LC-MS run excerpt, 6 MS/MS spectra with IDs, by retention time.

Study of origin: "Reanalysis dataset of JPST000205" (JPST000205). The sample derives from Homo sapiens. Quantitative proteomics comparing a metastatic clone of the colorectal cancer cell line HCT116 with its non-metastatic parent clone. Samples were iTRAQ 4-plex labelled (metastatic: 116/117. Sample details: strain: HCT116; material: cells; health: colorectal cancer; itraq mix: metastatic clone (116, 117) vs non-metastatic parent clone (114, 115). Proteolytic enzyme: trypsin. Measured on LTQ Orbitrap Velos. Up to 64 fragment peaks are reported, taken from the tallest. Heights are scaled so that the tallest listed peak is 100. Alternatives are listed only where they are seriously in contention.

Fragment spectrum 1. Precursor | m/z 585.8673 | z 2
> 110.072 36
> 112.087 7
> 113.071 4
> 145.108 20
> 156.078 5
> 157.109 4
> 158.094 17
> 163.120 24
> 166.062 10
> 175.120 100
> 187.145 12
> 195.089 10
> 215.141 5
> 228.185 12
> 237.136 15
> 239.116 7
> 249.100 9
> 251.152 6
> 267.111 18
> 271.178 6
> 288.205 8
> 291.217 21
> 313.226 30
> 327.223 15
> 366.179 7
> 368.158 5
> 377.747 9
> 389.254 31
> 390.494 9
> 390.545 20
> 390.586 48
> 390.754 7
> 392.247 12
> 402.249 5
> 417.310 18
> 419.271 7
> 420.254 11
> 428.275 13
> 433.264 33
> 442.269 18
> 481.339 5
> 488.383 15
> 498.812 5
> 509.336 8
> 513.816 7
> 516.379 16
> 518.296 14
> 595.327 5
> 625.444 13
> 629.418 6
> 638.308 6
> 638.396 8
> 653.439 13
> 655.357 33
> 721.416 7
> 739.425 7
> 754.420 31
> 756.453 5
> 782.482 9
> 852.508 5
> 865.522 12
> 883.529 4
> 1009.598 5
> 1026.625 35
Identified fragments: imm. H = 110.072 | imm. R-NH3 = 112.087 | whole tag = 145.108 | y1-H2O = 157.109 | y1-NH3 = 158.094 | y1 = 175.120 | internal-TL-CO = 187.145 | internal-TL = 215.141 | internal-VH = 237.136 | internal-HE-CO = 239.116 | internal-HE-H2O = 249.100 | internal-HE = 267.111 | y2-NH3 = 271.178 | y2 = 288.205 | internal-VHE = 366.179 | internal-HET = 368.158 | y3 = 389.254 | b1 = 417.310 | b5-H2O++ = 433.264 | b5++ = 442.269 | a2 = 488.383 | b6++ = 498.812 | b2 = 516.379 | y4 = 518.296 | a3 = 625.444 | b3 = 653.439 | y5 = 655.357 | y6 = 754.420 | b4 = 782.482 | b5-H2O = 865.522 | b5 = 883.529
Best candidate: (itraq4)-K(itraq4)VHETLR
Est. probability: 99%
Other contenders: nothing close
Modified residues: an iTRAQ 4-plex tag on the N-terminus and an iTRAQ 4-plex tag on K1
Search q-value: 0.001
Species: Homo sapiens
Precursor neutral mass: 1169.720 Da

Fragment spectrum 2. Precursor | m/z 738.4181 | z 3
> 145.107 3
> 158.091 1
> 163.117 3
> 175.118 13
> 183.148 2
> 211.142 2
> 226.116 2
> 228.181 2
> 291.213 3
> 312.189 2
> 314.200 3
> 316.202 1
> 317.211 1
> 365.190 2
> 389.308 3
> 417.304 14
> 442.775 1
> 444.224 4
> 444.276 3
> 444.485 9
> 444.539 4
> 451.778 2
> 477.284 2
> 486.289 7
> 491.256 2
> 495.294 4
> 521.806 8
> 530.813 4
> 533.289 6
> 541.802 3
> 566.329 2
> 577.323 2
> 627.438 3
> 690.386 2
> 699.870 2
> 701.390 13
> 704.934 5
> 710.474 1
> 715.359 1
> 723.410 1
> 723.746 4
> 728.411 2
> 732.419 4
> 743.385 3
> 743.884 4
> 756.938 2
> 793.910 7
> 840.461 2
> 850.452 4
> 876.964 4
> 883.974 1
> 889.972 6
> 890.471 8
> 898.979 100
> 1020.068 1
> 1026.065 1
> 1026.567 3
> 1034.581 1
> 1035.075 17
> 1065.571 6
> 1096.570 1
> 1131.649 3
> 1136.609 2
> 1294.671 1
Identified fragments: whole tag = 145.107 | y1-NH3 = 158.091 | y1 = 175.118 | internal-PL-CO = 183.148 | internal-PL = 211.142 | internal-PQ = 226.116 | internal-PLT = 312.189 | a1 = 389.308 | b1 = 417.304 | b6-H2O++ = 442.775 | b6++ = 451.778 | b7-H2O++ = 486.289 | y4 = 491.256 | b7++ = 495.294 | b8-H2O++ = 521.806 | b8++ = 530.813 | y9-NH3++ = 533.289 | y9++ = 541.802 | b9++ = 566.329 | y10++ = 577.323 | b3 = 627.438 | y13++ = 699.870 | y6 = 701.390 | b4-H2O = 710.474 | precursor-H2O+++ = 732.419 | y14++ = 743.385 | y14++ 13C = 743.884 | b12++ = 756.938 | y15++ = 793.910 | y7-NH3 = 840.461 | y16++ = 850.452 | y17-H2O++ = 889.972 | y17-NH3++ = 890.471 | y17++ = 898.979 | b17++ = 1020.068 | y9-NH3 = 1065.571 | b9 = 1131.649 | y10-NH3 = 1136.609 | y12-NH3 = 1294.671
Best candidate: (itraq4)-K(itraq4)PLTSSSAAPQRPISTQR
Est. probability: 99%
Other contenders: nothing close
Modified residues: an iTRAQ 4-plex tag on the N-terminus and an iTRAQ 4-plex tag on K1
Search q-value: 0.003
Species: Homo sapiens
Precursor neutral mass: 2212.232 Da

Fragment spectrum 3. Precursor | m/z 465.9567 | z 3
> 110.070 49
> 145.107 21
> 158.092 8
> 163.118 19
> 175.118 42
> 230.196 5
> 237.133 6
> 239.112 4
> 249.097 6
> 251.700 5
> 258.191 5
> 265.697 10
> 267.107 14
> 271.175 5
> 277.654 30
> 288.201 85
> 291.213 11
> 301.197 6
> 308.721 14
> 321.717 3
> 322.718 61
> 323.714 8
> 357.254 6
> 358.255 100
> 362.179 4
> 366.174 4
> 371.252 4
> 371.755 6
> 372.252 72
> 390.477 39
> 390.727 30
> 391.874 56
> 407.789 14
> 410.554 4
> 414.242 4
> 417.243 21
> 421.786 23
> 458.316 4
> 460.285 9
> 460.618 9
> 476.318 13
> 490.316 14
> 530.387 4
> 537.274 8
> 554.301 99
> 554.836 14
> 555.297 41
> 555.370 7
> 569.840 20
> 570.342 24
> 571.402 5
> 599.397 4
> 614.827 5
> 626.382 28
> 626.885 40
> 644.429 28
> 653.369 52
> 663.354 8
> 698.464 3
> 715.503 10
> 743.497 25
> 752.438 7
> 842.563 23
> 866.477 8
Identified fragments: imm. H = 110.070 | whole tag = 145.107 | y1-NH3 = 158.092 | y1 = 175.118 | a1 = 230.196 | internal-VH = 237.133 | internal-HE-CO = 239.112 | internal-HE-H2O = 249.097 | b1 = 258.191 | b2++ = 265.697 | internal-HE = 267.107 | y2-NH3 = 271.175 | y4++ = 277.654 | y2 = 288.201 | b3++ = 322.718 | internal-VHE = 366.174 | b4++ = 372.252 | y3 = 417.243 | b5++ = 421.786 | precursor-NH3+++ = 460.285 | precursor-NH3+++ 13C = 460.618 | b6++ = 490.316 | b2 = 530.387 | y4-NH3 = 537.274 | y4 = 554.301 | b7++ = 554.836 | y4 13C = 555.297 | y8++ = 569.840 | y8++ 13C = 570.342 | b3 = 644.429 | y5 = 653.369 | a4 = 715.503 | b4 = 743.497 | y6 = 752.438 | b5 = 842.563 | y7 = 866.477
Best candidate: (itraq4)-IK(itraq4)NVVHELR
Est. probability: 99%
Other contenders: nothing close
Modified residues: an iTRAQ 4-plex tag on the N-terminus and an iTRAQ 4-plex tag on K2
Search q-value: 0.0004
Species: Homo sapiens
Precursor neutral mass: 1394.848 Da

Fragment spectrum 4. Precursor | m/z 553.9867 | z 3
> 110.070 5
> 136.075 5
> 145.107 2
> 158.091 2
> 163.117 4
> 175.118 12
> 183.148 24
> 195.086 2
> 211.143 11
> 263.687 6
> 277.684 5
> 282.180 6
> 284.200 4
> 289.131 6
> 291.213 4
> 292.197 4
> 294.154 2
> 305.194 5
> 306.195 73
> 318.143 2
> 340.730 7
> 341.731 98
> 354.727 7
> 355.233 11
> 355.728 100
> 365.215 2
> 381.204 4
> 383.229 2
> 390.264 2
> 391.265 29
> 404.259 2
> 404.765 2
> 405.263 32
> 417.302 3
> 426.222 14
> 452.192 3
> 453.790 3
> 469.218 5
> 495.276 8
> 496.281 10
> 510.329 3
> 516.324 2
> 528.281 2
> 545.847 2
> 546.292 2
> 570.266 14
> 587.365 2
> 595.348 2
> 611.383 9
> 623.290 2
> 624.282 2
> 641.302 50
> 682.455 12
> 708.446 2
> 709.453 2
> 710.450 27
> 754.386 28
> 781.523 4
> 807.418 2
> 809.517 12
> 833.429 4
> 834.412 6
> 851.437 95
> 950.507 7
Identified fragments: imm. H = 110.070 | imm. Y = 136.075 | whole tag = 145.107 | y1-NH3 = 158.091 | y1 = 175.118 | internal-PL-CO = 183.148 | internal-HG = 195.086 | internal-PL = 211.143 | b2++ = 277.684 | internal-PLA = 282.180 | y2-NH3 = 289.131 | internal-HGV = 294.154 | b3++ = 306.195 | b4++ = 355.728 | internal-PLAT = 383.229 | b5++ = 405.263 | b1 = 417.302 | y7++ = 426.222 | y3-NH3 = 452.192 | b6++ = 453.790 | y3 = 469.218 | b7++ = 510.329 | b8++ = 545.847 | internal-PLATY = 546.292 | y4 = 570.266 | b9-H2O++ = 587.365 | b3 = 611.383 | y5-H2O = 623.290 | y5-NH3 = 624.282 | y5 = 641.302 | a4 = 682.455 | b4 = 710.450 | y6 = 754.386 | a5 = 781.523 | b5 = 809.517 | y7-H2O = 833.429 | y7-NH3 = 834.412 | y7 = 851.437 | y8 = 950.507
Best candidate: (itraq4)-K(itraq4)HGVVPLATYMR
Est. probability: 99%
Other contenders: nothing close
Modified residues: an iTRAQ 4-plex tag on the N-terminus and an iTRAQ 4-plex tag on K1
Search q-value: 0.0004
Species: Homo sapiens
Precursor neutral mass: 1658.938 Da

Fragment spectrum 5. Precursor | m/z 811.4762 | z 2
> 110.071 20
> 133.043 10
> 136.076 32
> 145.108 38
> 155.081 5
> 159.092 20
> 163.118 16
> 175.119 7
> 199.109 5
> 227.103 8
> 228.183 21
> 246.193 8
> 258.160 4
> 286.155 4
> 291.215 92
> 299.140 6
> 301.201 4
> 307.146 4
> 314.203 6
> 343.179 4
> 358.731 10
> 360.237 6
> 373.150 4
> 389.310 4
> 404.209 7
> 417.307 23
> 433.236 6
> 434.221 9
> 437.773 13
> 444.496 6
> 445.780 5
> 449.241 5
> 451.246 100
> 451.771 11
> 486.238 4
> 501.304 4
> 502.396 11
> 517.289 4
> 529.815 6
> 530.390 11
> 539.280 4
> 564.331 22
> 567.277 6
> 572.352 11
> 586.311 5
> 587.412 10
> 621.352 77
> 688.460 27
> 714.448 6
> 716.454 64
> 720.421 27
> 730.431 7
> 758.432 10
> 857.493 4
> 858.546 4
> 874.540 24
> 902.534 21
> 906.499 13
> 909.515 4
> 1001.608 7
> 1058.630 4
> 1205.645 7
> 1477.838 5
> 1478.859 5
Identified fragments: imm. C(cam) = 133.043 | whole tag = 145.108 | imm. W = 159.092 | internal-WV-CO = 258.160 | internal-WV = 286.155 | y1 = 291.215 | internal-WVG = 343.179 | internal-GEW = 373.150 | a1 = 389.310 | b1 = 417.307 | y2-H2O = 433.236 | y2-NH3 = 434.221 | y2 = 451.246 | b5++ = 451.771 | internal-LGEW = 486.238 | b6++ = 501.304 | a2 = 502.396 | b7++ = 529.815 | b2 = 530.390 | y3 = 564.331 | b3 = 587.412 | y4 = 621.352 | a4 = 688.460 | b4 = 716.454 | y5 = 720.421 | a5 = 874.540 | b5 = 902.534 | y6 = 906.499 | b6 = 1001.608 | b7 = 1058.630 | y9 = 1205.645
Best candidate: (itraq4)-K(itraq4)LGEWVGLC(cam)K(itraq4)
Est. probability: 99%
Other contenders: nothing close
Modified residues: an iTRAQ 4-plex tag on the N-terminus, an iTRAQ 4-plex tag on K1, carbamidomethylation on C9 and an iTRAQ 4-plex tag on K10
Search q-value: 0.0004
Species: Homo sapiens
Precursor neutral mass: 1620.938 Da

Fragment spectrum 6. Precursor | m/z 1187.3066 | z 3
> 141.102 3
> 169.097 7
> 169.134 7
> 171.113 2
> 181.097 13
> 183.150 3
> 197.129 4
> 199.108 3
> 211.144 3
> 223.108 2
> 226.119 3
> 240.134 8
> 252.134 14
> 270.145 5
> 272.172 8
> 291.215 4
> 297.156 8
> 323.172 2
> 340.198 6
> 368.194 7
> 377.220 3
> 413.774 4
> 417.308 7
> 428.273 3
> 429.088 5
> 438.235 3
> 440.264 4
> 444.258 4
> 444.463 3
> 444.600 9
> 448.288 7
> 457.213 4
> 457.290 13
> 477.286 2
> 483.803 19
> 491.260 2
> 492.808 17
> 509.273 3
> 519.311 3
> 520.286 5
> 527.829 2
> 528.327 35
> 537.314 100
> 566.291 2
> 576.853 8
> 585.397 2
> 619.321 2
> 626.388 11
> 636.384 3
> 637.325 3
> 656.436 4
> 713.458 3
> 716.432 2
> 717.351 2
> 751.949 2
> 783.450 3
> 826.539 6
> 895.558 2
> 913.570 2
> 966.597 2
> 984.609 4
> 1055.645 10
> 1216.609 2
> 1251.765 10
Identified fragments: internal-PA-CO = 141.102 | internal-PA = 169.097 | internal-PV-CO = 169.134 | internal-GL = 171.113 | internal-PT-H2O = 181.097 | internal-PL-CO = 183.150 | internal-PV = 197.129 | internal-PT = 199.108 | internal-PL = 211.144 | internal-GAP = 226.119 | internal-PAA = 240.134 | internal-PTA-H2O = 252.134 | internal-PTA = 270.145 | y2 = 272.172 | internal-PAAG = 297.156 | internal-PAAGA = 368.194 | b6++ = 413.774 | b1 = 417.308 | internal-PTAPA = 438.235 | y4 = 440.264 | b7-H2O++ = 448.288 | internal-PLMD = 457.213 | b7++ = 457.290 | b8-H2O++ = 483.803 | b8++ = 492.808 | internal-PTAPAA = 509.273 | y5-NH3 = 520.286 | b9++ = 528.327 | y5 = 537.314 | b10++ = 576.853 | b3 = 585.397 | b11++ = 626.388 | y6 = 636.384 | b4 = 656.436 | b5 = 713.458 | b13-H2O++ = 716.432 | b14-H2O++ = 751.949 | y7 = 783.450 | b6 = 826.539 | b7-H2O = 895.558 | b7 = 913.570 | b8-H2O = 966.597 | b8 = 984.609 | b9 = 1055.645 | y11 = 1216.609 | b11 = 1251.765
Best candidate: (itraq4)-K(itraq4)PAAGLSAAPVPTAPAAGAPLMDFGNDFVPPAPR
Est. probability: 90%
Other contenders: nothing close
Modified residues: an iTRAQ 4-plex tag on the N-terminus and an iTRAQ 4-plex tag on K1
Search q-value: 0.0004
Species: Homo sapiens
Precursor neutral mass: 3558.898 Da